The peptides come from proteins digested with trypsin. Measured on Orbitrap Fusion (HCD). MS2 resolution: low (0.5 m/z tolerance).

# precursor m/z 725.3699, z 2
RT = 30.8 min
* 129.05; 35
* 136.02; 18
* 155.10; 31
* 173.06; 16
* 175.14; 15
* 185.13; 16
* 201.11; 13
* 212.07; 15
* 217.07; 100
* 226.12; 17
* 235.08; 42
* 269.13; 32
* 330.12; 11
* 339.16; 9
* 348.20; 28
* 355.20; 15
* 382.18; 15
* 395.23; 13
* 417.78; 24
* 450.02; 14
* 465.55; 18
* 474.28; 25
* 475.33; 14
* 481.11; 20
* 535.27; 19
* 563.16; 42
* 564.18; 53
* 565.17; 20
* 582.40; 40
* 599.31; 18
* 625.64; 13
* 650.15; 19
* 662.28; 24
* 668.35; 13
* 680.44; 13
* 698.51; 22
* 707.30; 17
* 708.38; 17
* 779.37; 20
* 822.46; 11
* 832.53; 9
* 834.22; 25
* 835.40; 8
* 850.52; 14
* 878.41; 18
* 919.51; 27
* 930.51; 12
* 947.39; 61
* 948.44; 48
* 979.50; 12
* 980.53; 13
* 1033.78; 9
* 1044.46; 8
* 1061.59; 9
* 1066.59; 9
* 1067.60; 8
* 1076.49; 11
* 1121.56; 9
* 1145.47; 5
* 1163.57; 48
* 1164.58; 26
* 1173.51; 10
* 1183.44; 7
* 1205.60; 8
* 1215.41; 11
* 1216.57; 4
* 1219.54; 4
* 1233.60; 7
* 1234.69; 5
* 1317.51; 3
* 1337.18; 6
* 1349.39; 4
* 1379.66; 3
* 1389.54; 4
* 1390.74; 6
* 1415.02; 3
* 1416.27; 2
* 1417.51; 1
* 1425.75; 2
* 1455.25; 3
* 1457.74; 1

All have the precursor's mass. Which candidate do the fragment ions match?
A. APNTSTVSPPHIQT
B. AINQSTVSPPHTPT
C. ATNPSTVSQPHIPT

Answer: C, ATNPSTVSQPHIPT. b and y ions matched: 4 for A, 5 for B and 11 for C.

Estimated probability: 99%
What each peak is: 217.07 = y2 | 564.18 = y5 | 1163.57 = y11 | 582.40 = y11++ | 269.13 = b3-H2O | 155.10 = b2-H2O | 1164.58 = y11 isotope | 565.17 = y5 isotope | 779.37 = y7 | 878.41 = y8 | 173.06 = b2 | 979.50 = y9 | 330.12 = y3 | 1066.59 = y10 | 1205.60 = a12 | 1233.60 = b12 | 1145.47 = y11-H2O | 1234.69 = b12 isotope